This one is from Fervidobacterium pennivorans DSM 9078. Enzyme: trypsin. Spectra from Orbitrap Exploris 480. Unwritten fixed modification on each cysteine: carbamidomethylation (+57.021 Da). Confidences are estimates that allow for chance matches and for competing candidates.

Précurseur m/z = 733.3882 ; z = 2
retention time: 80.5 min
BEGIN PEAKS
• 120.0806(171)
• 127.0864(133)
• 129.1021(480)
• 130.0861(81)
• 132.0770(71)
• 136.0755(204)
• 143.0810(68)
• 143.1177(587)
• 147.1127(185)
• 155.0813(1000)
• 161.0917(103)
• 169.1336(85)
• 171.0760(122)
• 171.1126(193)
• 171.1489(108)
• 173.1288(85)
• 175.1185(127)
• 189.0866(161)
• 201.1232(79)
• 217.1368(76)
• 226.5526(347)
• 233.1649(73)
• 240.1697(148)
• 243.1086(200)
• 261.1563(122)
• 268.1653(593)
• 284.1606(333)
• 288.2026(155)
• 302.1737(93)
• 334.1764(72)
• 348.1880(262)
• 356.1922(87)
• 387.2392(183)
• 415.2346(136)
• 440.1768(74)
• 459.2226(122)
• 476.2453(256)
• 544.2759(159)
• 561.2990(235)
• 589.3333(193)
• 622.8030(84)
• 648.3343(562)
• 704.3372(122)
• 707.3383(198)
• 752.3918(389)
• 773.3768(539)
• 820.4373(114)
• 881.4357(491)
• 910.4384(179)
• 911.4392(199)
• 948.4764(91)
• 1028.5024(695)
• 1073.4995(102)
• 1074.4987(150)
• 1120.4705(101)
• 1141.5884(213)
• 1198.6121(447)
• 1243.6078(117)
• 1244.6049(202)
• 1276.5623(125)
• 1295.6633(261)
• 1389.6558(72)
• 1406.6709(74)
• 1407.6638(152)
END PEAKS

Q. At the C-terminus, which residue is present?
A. K = lysine.

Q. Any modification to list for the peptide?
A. No, none.

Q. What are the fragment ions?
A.
  147.1127 y(1) +K
  261.1563 y(2) +N
  348.1880 y(3) +S
  476.2453 y(4) +Q
  589.3333 y(5) +I
  752.3918 y(6) +Y
  881.4357 y(7) +E
  1028.5024 y(8) +F
  1141.5884 y(9) +L
  1198.6121 y(10) +G
  1295.6633 y(11) +P
  648.3343 y(11)²⁺
  171.1126 b(2) +AV
  268.1653 b(3) +P
  129.1021 y(1)-H2O
  130.0861 y(1)-NH3
  459.2226 y(4)-NH3
  143.1177 a(2)
  240.1697 a(3)
  127.0864 internal PG-CO
  155.0813 internal PG
  415.2346 internal PGLF
  544.2759 internal PGLFE
  707.3383 internal PGLFEY
  120.0806 imm F
  136.0755 imm Y

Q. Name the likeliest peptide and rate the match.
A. AVPGLFEYIQSNK
Est. probability: 0.99
Could also be: -
Probably mixed in: STLMNQLYGLYHPDSGEIR (3+, m/z 732.02): y(1) 175.1185, b(2) 189.0866, y(2) 288.2026, y(5) 561.2990, y(7) 773.3768, y(8) 910.4384, y(9) 1073.4995, y(11) 1243.6078, y(12) 1406.6709